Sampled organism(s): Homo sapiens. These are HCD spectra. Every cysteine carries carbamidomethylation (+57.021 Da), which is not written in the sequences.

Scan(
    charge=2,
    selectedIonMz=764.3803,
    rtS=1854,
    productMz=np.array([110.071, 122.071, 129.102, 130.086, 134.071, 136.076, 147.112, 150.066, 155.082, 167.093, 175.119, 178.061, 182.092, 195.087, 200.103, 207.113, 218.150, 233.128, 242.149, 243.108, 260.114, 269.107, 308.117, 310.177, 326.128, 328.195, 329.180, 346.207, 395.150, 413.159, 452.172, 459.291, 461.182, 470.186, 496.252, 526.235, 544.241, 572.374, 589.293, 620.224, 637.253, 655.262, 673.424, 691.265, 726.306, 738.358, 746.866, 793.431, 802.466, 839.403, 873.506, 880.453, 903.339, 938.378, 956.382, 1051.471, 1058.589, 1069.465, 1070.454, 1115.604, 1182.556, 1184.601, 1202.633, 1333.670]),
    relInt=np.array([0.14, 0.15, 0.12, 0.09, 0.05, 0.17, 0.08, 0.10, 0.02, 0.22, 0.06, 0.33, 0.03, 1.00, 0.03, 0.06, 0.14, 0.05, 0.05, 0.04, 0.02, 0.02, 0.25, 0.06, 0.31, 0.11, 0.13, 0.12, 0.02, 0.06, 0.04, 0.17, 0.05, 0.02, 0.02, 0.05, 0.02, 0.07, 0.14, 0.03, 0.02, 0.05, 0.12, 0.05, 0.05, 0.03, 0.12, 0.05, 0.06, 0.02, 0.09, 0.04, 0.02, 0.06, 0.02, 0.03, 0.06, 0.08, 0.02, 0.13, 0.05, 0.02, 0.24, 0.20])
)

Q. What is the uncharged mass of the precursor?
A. First m/z − 1.00728, then × 2: 1526.746 Da.

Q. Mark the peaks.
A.
- 110.071: imm. H
- 129.102: y1-H2O
- 130.086: y1-NH3
- 147.112: y1
- 167.093: a2
- 195.087: b2
- 200.103: int(QA)
- 218.150: y2
- 242.149: int(LQ)
- 243.108: int(GGQ)
- 269.107: int(HM)
- 308.117: b3-H2O
- 326.128: b3
- 328.195: y3-H2O
- 329.180: y3-NH3
- 346.207: y3
- 395.150: b4-H2O
- 413.159: b4
- 452.172: b5-H2O
- 459.291: y4
- 470.186: b5
- 526.235: b11-H2O++
- 572.374: y5
- 637.253: b7-H2O
- 655.262: b7
- 673.424: y6
- 726.306: b8
- 802.466: y7
- 873.506: y8
- 938.378: b10-H2O
- 956.382: b10
- 1051.471: b11-H2O
- 1058.589: y10
- 1069.465: b11
- 1115.604: y11
- 1182.556: b12
- 1202.633: y12
- 1333.670: y13

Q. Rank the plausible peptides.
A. GHMSGGQAETLLQAK 0.99

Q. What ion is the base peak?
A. m/z 195.087 is due to b2, that is, the first 2 residues (GH), charge 1+.

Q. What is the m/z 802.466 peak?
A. m/z 802.466 is due to y7, that is, the last 7 residues (ETLLQAK), charge 1+.